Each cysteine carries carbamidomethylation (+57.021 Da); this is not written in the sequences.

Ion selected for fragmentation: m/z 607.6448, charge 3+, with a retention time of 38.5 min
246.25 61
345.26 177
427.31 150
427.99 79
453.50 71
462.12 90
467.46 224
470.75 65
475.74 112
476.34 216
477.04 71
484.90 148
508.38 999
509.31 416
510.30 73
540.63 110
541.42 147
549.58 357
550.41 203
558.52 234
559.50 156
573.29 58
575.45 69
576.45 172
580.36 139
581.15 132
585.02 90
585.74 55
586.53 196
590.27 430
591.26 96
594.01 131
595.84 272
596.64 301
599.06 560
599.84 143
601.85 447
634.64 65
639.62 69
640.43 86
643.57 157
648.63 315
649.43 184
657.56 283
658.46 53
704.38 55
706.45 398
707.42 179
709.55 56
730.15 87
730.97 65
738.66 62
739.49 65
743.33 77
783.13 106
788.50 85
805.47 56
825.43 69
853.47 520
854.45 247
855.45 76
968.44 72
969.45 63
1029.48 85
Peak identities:
246.25	y2
345.26	y3
508.38	y4
706.45	y6
853.47	y7
427.31	y7++
709.55	y11++
783.13	y12++
590.27	b4
704.38	b5
805.47	b6
968.44	b7
484.90	b7++
558.52	b8++
657.56	b10++
788.50	b12++
573.29	b4-NH3
475.74	b7-H2O++
601.85	precursor-H2O+++
509.31	y4 iso1
591.26	b4 iso1
707.42	y6 iso1
854.45	y7 iso1
Peptide matches:
1. QKFWNTYM(ox)VVYVAR, probability 99%
Modified residues: oxidation on M8 | Formula: C86H125N21O21S | Calculated monoisotopic mass: 1819.9080 Da | Bond coverage: 10 of 13

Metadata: Acquisition: CID on Orbitrap Fusion ETD. Fragments were measured at unit resolution, so match them within 0.5 m/z. The sample consists of synthetic peptides.